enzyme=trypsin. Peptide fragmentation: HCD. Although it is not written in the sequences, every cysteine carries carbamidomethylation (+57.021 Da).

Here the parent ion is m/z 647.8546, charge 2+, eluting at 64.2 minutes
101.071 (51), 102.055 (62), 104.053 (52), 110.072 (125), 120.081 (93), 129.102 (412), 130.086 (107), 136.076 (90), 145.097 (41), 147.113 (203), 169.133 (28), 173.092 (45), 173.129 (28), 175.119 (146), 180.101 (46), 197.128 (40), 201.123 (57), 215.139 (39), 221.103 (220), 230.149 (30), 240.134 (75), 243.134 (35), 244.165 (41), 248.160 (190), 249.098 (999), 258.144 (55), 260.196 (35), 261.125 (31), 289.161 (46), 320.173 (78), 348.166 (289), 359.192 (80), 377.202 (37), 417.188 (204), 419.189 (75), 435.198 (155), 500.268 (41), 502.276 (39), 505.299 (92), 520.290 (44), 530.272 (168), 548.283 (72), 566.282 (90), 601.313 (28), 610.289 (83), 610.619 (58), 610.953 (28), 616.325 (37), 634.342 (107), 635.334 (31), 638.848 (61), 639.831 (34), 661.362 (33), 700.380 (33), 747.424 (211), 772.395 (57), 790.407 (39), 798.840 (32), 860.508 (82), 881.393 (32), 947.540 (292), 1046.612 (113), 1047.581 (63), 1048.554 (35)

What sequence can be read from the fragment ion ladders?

The precursor m/z of 647.8546 at charge 2+ translates to a neutral mass of 1293.695 Da.

Starting from water plus a proton (19.018), the y series reads from the C-terminus:
y1 147.113: +128.095 = K
y2 248.160: +101.047 = T
y3 377.202: +129.042 = E
y4 505.299: +128.097 = K
y5 634.342: +129.043 = E
y6 747.424: +113.082 = L/I
y7 860.508: +113.084 = L/I
y8 947.540: +87.032 = S
y9 1046.612: +99.072 = V
Going from the last y ion to the whole peptide (MH+): 248.09 = a gap (could be M(+15.99) + T, in either order)

In the b series, reading runs from the N-terminus and begins at a proton (1.007):
b2 249.098: +248.091 = a gap (could be M(+15.99) + T, in either order)
b3 348.166: +99.068 = V
b4 435.198: +87.032 = S
b5 548.283: +113.085 = L/I
b6 661.362: +113.079 = L/I
b7 790.407: +129.045 = E

Putting the steps together: [248.091 Da]VSLLEKETK. This is not a full sequence. L stands for leucine or isoleucine, which have the same mass.

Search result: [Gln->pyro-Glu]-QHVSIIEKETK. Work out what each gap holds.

The gap of 248.091 is [Gln->pyro-Glu]-QH, calculated 248.091.
Calculated mass 1293.693 Da; observed 1293.695 Da.

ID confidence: 99%
Marked peaks:
m/z 147.11: y1
m/z 248.16: y2
m/z 377.20: y3
m/z 505.30: y4
m/z 634.34: y5
m/z 747.42: y6
m/z 860.51: y7
m/z 947.54: y8
m/z 1046.61: y9
m/z 249.10: b2
m/z 348.17: b3
m/z 435.20: b4
m/z 548.28: b5
m/z 661.36: b6
m/z 790.41: b7
m/z 129.10: y1-H2O
m/z 130.09: y1-NH3
m/z 230.15: y2-H2O
m/z 359.19: y3-H2O
m/z 616.33: y5-H2O
m/z 417.19: b4-H2O
m/z 530.27: b5-H2O
m/z 772.40: b7-H2O
m/z 566.28: b10-NH3^2
m/z 221.10: a2
m/z 320.17: a3
m/z 520.29: a5
m/z 638.85: precursor-H2O^2
m/z 173.13: SI-CO internal
m/z 201.12: SI internal
m/z 215.14: IE-CO internal
m/z 240.13: EK-H2O internal
m/z 243.13: IE internal
m/z 258.14: EK internal
m/z 500.27: IEKE internal
m/z 101.07: imm. Q
m/z 102.06: imm. E
m/z 110.07: imm. H